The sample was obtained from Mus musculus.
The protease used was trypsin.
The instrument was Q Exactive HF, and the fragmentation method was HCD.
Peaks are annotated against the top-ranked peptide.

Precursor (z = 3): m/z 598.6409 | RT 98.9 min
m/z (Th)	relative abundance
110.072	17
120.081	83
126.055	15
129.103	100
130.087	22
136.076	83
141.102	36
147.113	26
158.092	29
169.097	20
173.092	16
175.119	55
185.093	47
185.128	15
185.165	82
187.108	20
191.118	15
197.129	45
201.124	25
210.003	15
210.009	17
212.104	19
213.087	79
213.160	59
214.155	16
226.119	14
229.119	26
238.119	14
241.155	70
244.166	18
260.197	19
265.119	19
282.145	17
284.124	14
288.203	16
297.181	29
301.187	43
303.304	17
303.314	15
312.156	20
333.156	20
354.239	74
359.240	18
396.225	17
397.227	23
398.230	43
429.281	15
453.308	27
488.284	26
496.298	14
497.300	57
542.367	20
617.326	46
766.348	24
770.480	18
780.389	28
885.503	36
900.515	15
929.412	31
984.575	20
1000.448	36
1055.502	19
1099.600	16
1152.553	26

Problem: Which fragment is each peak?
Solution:
mz,ion
136.076,Y immonium
120.081,F immonium
185.165,a(2)
213.160,b(2)
175.119,y(1)
617.326,y(5)
158.092,y(1)-NH3
780.389,y(6)
488.284,y(4)
1152.553,y(10)
333.156,int(FAN)
1055.502,y(9)
359.240,y(3)
282.145,int(PPS)
288.203,y(2)

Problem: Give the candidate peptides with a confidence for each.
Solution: VLFANPPSSTYEEALR 99%

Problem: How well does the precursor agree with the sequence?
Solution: The mass error is +0.7 ppm, as the calculated m/z is 598.6405.

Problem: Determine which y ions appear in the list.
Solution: y1, y2, y3, y4, y5, y6, y9 and y10.